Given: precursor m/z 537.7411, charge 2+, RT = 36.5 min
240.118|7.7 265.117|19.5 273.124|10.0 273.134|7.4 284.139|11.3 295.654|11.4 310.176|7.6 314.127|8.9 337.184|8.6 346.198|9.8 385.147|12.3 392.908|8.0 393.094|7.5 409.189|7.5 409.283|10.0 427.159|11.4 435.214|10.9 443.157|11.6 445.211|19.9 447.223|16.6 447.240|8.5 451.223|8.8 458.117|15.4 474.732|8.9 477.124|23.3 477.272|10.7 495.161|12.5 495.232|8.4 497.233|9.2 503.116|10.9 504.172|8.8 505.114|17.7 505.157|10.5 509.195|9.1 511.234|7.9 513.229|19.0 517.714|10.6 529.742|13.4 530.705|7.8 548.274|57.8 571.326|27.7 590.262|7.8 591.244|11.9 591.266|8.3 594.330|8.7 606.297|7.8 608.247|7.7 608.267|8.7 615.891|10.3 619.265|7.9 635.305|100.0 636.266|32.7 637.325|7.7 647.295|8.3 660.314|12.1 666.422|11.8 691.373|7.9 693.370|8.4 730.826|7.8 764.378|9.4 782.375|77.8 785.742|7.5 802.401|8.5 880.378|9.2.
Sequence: EYFSTHYK (confidence 99%)
Mods: none; Chemical formula: C51H67N11O15; Mass error: -13.2 ppm; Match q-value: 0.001; Observed mass: 1073.468 Da; Stretches of unproven order: E1-Y2, Y7-K8
Peak annotations:
mz,ion
265.12,a2
310.18,y2
447.24,y3
509.20,b4-H2O
548.27,y4
635.31,y5
764.38,y6-H2O
782.38,y6

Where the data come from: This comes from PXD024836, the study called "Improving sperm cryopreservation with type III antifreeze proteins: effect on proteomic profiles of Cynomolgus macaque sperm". Sample details: organism: Macaca fascicularis; material: sperm. Digestion protease: trypsin. The instrument was timsTOF Pro.